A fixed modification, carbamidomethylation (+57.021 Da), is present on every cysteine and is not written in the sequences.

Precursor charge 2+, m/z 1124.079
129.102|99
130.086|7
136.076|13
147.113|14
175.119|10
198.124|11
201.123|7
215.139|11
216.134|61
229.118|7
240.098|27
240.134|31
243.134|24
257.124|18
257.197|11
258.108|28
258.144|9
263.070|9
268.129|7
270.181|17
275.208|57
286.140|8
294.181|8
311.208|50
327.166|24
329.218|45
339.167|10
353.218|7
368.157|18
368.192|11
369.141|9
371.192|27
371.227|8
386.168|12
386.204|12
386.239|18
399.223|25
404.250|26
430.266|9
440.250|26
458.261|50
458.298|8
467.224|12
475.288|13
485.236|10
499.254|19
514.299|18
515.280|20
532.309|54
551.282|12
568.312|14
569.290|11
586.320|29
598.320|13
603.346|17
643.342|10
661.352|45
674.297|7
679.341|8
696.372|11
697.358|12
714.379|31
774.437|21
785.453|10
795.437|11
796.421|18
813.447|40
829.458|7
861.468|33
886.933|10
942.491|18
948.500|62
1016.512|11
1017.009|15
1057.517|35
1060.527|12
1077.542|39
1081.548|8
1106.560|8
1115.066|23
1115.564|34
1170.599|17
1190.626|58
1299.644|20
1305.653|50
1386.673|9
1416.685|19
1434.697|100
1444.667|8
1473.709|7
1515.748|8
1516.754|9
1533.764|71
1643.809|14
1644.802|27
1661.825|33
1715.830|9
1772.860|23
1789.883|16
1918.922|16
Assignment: SKLEQQVEDLESSLEQEKK
ID confidence: firm, 99%
Lower-ranked matches: none close
Theoretical neutral mass: 2246.1278 Da | Explained intensity: 88% | Bond coverage: 17 of 18 | Protein: Myosin-3 (MYH3, P11055) | Position in protein: 1026-1044 | Stretches of unproven order: S1-K2
Fragment matches: {"1434.697": "y12", "129.102": "y1-H2O", "1533.764": "y13", "948.500": "y8", "216.134": "b2", "1190.626": "y10", "275.208": "y2", "532.309": "y4", "1305.653": "y11", "311.208": "b3-H2O", "458.261": "b4", "329.218": "b3", "661.352": "y5", "813.447": "b7", "1077.542": "y9", "1057.517": "b9", "1115.564": "parent-NH3^2", "861.468": "y7", "1661.825": "y14", "714.379": "b6", "240.134": "int. EK-H2O", "586.320": "b5", "258.108": "int. EQ", "240.098": "int. EQ-H2O", "1644.802": "y14-NH3", "371.192": "int. LEQ", "440.250": "b4-H2O", "404.250": "y3", "243.134": "int. LE", "1115.066": "parent-H2O^2", "1772.860": "y15-NH3", "774.437": "y6", "1299.644": "b11", "515.280": "y4-NH3", "1416.685": "y12-H2O", "499.254": "int. LEQQ", "514.299": "y4-H2O", "368.157": "int. EQQ-H2O", "386.239": "y3-H2O", "942.491": "b8", "257.124": "int. QQ", "796.421": "b7-NH3", "1170.599": "b10", "1789.883": "y15", "1918.922": "y16", "1017.009": "y17^2 M+1", "147.113": "y1", "568.312": "b5-H2O", "1643.809": "y14-H2O", "697.358": "b6-NH3", "386.168": "int. EQQ", "386.204": "int. QEK", "368.192": "int. QEK-H2O", "795.437": "b7-H2O", "569.290": "b5-NH3", "696.372": "b6-H2O", "1016.512": "y17^2", "198.124": "b2-H2O", "215.139": "int. LE-CO", "257.197": "y2-H2O", "886.933": "y15-NH3^2", "785.453": "a7", "643.342": "y5-H2O", "485.236": "int. EQQV", "430.266": "a4", "258.144": "int. EK", "1516.754": "y13-H2O M+1", "1715.830": "b15", "1386.673": "b12", "1515.748": "y13-H2O", "371.227": "int. KLE", "1473.709": "b13", "353.218": "int. KLE-H2O", "229.118": "int. VE", "201.123": "int. SL", "130.086": "y1-NH3"}

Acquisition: The sample was obtained from Homo sapiens. Sample conditions: clinical group: histologically normal; time: fetal; material: liver; extract: basic reversed-phase peptide fractionation; method: basic reversed-phase fractionation, LTQ Orbitrap Elite; fraction: 14. The peptides come from proteins digested with trypsin. Fragmented by HCD.